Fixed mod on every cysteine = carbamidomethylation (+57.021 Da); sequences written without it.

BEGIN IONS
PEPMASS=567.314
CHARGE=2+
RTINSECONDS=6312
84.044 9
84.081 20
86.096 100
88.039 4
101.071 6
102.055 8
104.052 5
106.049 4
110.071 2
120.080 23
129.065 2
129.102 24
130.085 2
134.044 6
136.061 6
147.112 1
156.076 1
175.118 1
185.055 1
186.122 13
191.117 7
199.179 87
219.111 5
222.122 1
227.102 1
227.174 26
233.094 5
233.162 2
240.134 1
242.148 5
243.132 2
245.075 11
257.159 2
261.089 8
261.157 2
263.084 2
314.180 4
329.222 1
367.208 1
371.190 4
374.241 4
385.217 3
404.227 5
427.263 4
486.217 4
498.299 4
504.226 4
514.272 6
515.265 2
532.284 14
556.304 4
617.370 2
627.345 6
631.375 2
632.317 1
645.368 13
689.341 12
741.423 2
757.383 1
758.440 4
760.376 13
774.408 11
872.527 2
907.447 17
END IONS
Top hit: IISPSFDNIK
Est. probability: 45%
Not ruled out: none of these - 55%
Labelled peaks:
| m/z | ion |
|---|---|
| 84.081 | Imm-K-NH3 |
| 86.096 | Imm-L/I |
| 88.039 | Imm-D |
| 120.080 | Imm-F |
| 129.102 | y1-H2O |
| 130.085 | y1-NH3 |
| 147.112 | y1 |
| 199.179 | a2 |
| 227.174 | b2 |
| 374.241 | y3 |
| 498.299 | b5 |
| 627.345 | b6-H2O |
| 645.368 | b6 |
| 760.376 | b7 |
| 907.447 | y8 |

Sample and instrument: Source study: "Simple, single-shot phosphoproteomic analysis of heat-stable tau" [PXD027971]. Species listed for the study: Macaca mulatta and Rattus norvegicus. Experimental condition: material: dorsolateral prefrontal cortex; time: 15.5 years of age; age group: young; extract: heat-stable fraction, TiO2 phosphopeptide enrichment. The proteins had been digested by trypsin. MS used: Q Exactive.